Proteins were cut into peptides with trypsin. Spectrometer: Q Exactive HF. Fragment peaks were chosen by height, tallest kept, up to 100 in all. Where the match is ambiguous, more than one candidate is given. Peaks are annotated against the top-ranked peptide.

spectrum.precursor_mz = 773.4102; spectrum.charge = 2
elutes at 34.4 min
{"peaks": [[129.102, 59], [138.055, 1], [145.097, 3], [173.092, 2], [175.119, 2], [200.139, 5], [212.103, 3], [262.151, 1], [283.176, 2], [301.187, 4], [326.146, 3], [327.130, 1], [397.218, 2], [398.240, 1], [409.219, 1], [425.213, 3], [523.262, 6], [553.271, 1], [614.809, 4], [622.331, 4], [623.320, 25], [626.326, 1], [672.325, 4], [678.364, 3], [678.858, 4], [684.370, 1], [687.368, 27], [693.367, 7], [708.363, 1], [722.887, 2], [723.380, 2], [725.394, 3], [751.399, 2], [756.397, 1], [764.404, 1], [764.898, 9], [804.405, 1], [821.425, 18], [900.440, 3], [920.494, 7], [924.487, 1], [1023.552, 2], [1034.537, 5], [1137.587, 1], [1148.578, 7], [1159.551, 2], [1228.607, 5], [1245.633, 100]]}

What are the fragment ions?
175.119 [y1 +R] | 262.151 [y2 +S] | 409.219 [y3 +F] | 523.262 [y4 +N] | 622.331 [y5 +V] | 693.367 [y6 +A] | 821.425 [y7 +Q] | 920.494 [y8 +V] | 1034.537 [y9 +N] | 1148.578 [y10 +N] | 1245.633 [y11 +P] | 623.320 [y11++] | 687.368 [y12++ +K] | 722.887 [y13++ +A] | 173.092 [b2 +TA] | 301.187 [b3 +K] | 398.240 [b4 +P] | 626.326 [b6 +NN] | 725.394 [b7 +V] | 924.487 [b9 +QA] | 1023.552 [b10 +V] | 804.405 [y7-NH3] | 1228.607 [y11-NH3] | 614.809 [y11-NH3++] | 678.364 [y12-H2O++] | 678.858 [y12-NH3++] | 283.176 [b3-H2O] | 708.363 [b7-NH3] | 145.097 [a2] | 764.404 [parent-H2O++] | 764.898 [parent-NH3++] | 200.139 [internal AK] | 212.103 [internal PN] | 326.146 [internal PNN] | 425.213 [internal PNNV] | 553.271 [internal PNNVQ]

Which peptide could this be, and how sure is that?
TAKPNNVQAVNFSR (prob. 99%)

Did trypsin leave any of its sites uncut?
None were missed.

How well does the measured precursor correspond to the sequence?
theoretical_mz=773.4102; error=-0.1 ppm.

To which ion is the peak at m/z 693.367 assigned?
m/z 693.367 = y6; the last 6 residues (AVNFSR), charge 1+.

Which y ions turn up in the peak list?
y1, y2, y3, y4, y5, y6, y7, y8, y9, y10, y11, y12 and y13.